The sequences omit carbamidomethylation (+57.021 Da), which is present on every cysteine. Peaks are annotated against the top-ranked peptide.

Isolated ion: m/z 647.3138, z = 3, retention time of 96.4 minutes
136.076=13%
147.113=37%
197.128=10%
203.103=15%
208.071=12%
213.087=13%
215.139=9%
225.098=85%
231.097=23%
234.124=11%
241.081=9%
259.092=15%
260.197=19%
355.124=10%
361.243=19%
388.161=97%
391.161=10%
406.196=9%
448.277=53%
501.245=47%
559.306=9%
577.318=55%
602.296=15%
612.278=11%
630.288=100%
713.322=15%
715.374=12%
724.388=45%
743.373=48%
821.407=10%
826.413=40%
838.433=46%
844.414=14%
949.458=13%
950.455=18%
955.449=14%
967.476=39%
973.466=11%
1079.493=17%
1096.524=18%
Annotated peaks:
147.11	y1 +K
260.20	y2 +I
361.24	y3 +T
448.28	y4 +S
577.32	y5 +E
724.39	y6 +F
838.43	y7 +N
967.48	y8 +E
1096.52	y9 +E
225.10	b2 +SH
388.16	b3 +Y
501.25	b4 +I
630.29	b5 +E
743.37	b6 +L
844.41	b7 +T
973.47	b8 +E
559.31	y5-H2O
821.41	y7-NH3
949.46	y8-H2O
950.46	y8-NH3
1079.49	y9-NH3
612.28	b5-H2O
826.41	b7-H2O
955.45	b8-H2O
602.30	a5
715.37	a6
197.13	internal-LT-H2O
203.10	internal-TE-CO
213.09	internal-TE-H2O
215.14	internal-LT
231.10	internal-TE
241.08	internal-EE-H2O
259.09	internal-EE
391.16	internal-ENF
406.20	internal-YIE
136.08	imm(Y)
First choice: SHYIELTEENFESTIK, 99%
Modifications: none
Formula: C86H130N20O31
Calculated monoisotopic mass: 1938.9211 Da
Error: -0.8 ppm
Intensity explained: 96%
Backbone bonds with an ion: 14 of 15
Source protein: Thioredoxin (trxA, P66928)
Measured neutral mass: 1938.920 Da
Residues the ladder does not order: S1-H2

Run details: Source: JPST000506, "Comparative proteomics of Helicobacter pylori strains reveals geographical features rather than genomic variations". The study profiles the whole proteomes of 7 Helicobacter pylori strains by LC-MS/MS. It searches the data against a non-redundant tryptic peptide database built from 52 sequenced H. pylori genomes, so that strains without a sequenced genome can also be analysed. Strains are clustered by proteome profile and compared with genome-based clustering, and phosphorylation sites are identified. Conditions of this sample: organism: Helicobacter pylori. The digest was prepared with trypsin.